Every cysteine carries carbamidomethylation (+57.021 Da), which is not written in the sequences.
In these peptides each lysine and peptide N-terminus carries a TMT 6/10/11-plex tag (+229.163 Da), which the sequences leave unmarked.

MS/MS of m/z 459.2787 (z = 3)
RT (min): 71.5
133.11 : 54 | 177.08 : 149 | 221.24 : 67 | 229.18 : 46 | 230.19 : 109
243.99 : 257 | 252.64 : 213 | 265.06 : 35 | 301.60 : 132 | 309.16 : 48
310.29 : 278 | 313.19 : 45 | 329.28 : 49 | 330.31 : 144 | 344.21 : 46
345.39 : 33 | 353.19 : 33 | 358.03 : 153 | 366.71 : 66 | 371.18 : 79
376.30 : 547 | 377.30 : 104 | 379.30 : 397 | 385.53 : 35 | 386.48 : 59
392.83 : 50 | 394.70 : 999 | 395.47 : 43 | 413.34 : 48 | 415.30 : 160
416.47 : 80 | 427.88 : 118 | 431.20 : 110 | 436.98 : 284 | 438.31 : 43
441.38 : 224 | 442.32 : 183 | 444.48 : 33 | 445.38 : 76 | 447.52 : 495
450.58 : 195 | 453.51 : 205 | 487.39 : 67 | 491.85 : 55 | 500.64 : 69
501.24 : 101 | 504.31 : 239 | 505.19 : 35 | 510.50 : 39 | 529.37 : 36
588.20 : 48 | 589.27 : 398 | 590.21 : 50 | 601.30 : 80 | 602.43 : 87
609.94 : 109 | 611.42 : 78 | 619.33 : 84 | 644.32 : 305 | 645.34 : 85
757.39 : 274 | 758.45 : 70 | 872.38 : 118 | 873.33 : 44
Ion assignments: 376.30 y1 +K; 504.31 y2 +Q; 252.64 y2 2+; 619.33 y3 +D; 310.29 y3 2+; 366.71 y4 2+ +L; 329.28 b1 +V; 529.37 b3 +LS; 644.32 b4 +D; 757.39 b5 +L; 379.30 b5 2+; 872.38 b6 +D; 436.98 b6 2+; 601.30 y3-H2O; 415.30 y5-H2O 2+; 427.88 b6-H2O 2+; 501.24 b7 2+ or a3; 453.51 precursor-H2O 3+; 377.30 y1 M+1; 505.19 y2 M+1; 645.34 b4 M+1; 758.45 b5 M+1; 873.33 b6 M+1
Hits:
* VLSDLDQK - secure
PTMs: only the fixed ones
Formula: C55[13C]8H108N12[15N]2O19
Calculated monoisotopic mass: 1374.8124 Da
Matched intensity: 43%
Protein: Tyrosine-protein phosphatase non-receptor type 23 (PTPN23, Q9H3S7)
Taxon: Homo sapiens
Observed mass: 1374.814 Da
Residues whose order the peaks leave open: L2-S3

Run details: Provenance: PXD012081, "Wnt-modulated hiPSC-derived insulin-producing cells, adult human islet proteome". The analysed material came from Homo sapiens. The sample: run type: fraction series; material: hiPSC-derived pancreatic endocrine cells and adult pancreatic islets (mixed in TMT pool); extract: basic pH reversed-phase peptide fraction. Proteolysis was carried out with trypsin. Spectra were acquired by CID fragmentation; the instrument was Orbitrap Fusion. Expect fragment mass errors of up to 0.5 m/z.